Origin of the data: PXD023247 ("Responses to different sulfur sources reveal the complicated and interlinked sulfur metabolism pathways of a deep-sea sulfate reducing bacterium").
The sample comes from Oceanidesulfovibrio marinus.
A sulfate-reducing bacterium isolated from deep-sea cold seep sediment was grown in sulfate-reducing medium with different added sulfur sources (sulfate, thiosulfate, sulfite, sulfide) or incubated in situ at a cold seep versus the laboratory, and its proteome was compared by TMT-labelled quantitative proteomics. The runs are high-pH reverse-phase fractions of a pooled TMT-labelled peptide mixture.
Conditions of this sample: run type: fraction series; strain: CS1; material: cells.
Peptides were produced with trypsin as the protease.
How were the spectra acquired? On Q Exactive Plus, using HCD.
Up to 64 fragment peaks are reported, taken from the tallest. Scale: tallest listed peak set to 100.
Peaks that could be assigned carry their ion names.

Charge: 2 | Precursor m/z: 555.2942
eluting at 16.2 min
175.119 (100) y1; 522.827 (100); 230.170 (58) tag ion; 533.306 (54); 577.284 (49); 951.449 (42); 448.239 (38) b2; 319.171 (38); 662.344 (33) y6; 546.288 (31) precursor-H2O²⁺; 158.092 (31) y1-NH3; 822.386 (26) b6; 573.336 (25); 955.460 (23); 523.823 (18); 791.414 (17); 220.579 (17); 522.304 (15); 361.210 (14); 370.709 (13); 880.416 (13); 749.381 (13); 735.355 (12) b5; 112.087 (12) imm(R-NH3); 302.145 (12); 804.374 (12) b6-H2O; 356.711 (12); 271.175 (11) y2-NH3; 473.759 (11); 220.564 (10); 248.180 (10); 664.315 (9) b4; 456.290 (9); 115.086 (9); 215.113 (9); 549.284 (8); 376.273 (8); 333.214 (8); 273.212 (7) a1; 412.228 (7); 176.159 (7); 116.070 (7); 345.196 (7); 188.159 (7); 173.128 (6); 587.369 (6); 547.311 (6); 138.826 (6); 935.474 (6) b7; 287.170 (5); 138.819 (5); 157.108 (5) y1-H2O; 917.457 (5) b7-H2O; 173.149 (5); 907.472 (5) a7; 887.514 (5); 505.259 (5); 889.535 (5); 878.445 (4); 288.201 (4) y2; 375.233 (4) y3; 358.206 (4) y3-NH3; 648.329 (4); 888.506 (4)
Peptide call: [TMT6plex]-AM[Oxidation]SEASLR
Assignment confidence: 50%
Not ruled out: [TMT6plex]-AM[Oxidation]SEALSR [25%]
Measured neutral mass: 1108.574 Da